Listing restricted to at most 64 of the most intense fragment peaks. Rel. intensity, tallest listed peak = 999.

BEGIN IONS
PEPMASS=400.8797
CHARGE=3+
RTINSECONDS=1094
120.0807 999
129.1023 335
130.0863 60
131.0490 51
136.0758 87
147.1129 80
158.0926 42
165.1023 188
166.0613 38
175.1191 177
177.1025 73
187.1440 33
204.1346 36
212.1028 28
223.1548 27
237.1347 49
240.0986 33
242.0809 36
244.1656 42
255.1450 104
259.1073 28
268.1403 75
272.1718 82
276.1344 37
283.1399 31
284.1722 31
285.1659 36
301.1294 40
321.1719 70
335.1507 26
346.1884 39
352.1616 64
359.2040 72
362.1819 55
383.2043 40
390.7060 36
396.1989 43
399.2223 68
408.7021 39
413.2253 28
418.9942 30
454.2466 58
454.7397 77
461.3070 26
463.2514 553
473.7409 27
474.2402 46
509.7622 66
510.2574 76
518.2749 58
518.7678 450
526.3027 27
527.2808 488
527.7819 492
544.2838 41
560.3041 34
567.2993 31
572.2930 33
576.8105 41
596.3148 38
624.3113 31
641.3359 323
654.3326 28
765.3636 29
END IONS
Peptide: FQQRPGQSPR
Posterior probability: 99%
Modifications: none; Elemental formula: C51H81N19O15; Theoretical neutral mass: 1199.6160 Da; Error: +1.1 ppm; Matched intensity: 67%; Cleavages seen: 8 of 9; Measured neutral mass: 1199.617 Da
Fragment ions:
- immonium F, 120.08
- y1-NH3, 158.09
- y1, 175.12
- y2-NH3, 255.15
- b2-NH3, 259.11
- y2, 272.17
- b2, 276.13
- internal PGQ, 283.14
- internal QR, 285.17
- y6++, 321.17
- y3, 359.20
- y7-NH3++, 390.71
- y7++, 399.22
- internal QQR, 413.23
- y8-H2O++, 454.25
- y8-NH3++, 454.74
- y8++, 463.25
- y9-H2O++, 518.27
- y9-NH3++, 518.77
- y9++, 527.28
- y9++ M+1, 527.78
- y5, 544.28
- y6-NH3, 624.31
- y6, 641.34

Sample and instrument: Derived from Homo sapiens. How were the ions fragmented? By HCD.